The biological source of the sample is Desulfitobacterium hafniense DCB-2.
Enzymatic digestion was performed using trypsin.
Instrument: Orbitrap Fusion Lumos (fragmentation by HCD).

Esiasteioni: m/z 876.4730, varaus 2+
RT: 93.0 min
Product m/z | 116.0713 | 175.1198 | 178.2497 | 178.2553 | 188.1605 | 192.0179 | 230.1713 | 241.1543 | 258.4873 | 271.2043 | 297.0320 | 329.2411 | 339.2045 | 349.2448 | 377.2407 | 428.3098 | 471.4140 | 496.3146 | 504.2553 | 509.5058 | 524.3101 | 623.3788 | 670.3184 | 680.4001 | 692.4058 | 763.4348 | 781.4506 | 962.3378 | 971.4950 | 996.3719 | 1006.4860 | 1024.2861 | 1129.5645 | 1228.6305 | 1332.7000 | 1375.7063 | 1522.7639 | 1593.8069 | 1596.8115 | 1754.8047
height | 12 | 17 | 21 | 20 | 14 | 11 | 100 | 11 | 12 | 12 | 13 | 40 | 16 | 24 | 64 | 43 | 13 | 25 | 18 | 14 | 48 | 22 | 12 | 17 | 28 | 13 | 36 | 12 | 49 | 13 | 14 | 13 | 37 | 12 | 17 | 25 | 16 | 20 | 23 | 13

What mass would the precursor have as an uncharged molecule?
The m/z less the proton mass (1.00728), all multiplied by 2, is 1750.931 Da.

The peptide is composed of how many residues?
Its length is 13 residues.

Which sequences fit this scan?
(+229.16)-FFVGTPIQENSQR
Certainty: very high
Alternative assignments: -

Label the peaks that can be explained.
175.1198 y1+, 504.2553 y4+, 971.4950 y8+, 1129.5645 y10+, 1228.6305 y11+, 1375.7063 y12+, 377.2407 b1+, 524.3101 b2+, 623.3788 b3+, 680.4001 b4+, 781.4506 b5+, 763.4348 b5-H2O+, 349.2448 a1+, 496.3146 a2+, 339.2045 internal PIQ, 230.1713 intact tag

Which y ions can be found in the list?
y1, y4, y8, y10, y11 and y12.